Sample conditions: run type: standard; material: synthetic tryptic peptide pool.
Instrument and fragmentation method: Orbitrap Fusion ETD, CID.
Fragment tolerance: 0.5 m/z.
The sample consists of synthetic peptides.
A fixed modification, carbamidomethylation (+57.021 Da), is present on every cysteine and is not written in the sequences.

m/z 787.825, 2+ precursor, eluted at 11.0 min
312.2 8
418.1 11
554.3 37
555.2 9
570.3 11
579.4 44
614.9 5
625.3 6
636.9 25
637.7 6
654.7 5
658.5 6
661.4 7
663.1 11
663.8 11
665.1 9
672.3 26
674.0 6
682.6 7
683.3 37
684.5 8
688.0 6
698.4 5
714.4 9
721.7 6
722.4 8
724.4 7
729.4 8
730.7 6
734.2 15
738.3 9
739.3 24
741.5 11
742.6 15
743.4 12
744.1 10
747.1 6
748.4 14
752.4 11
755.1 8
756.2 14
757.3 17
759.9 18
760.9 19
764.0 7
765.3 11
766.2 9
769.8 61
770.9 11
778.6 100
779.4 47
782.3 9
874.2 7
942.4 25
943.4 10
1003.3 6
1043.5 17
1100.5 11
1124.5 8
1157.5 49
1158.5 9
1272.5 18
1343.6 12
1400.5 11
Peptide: ACAN(+0.98)GGTCVEGGGAHR [0.99]
Elemental formula: C59H95N23O24S2; Intensity explained: 52%; Bonds covered: 12 of 15; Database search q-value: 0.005; Observed mass: 1573.635 Da
Peak labels: 312.2 = y2+ +HR; 554.3 = y6+; 683.3 = y7+ +E; 782.3 = y8+ +V; 942.4 = y9+ +C; 1043.5 = y10+ +T; 1100.5 = y11+ +G; 1157.5 = y12+ +G; 579.4 = y12++; 1272.5 = y13+ +N(+0.98); 636.9 = y13++; 1343.6 = y14+ +A; 672.3 = y14++; 752.4 = y15++ +C; 418.1 = b4+; 1400.5 = b15+; 874.2 = b9-H2O+; 1003.3 = b10-H2O+; 765.3 = a8+ or y8-NH3+; 778.6 = parent-H2O++; 555.2 = y6+ 13C; 684.5 = y7+ 13C; 943.4 = y9+ 13C; 1158.5 = y12+ 13C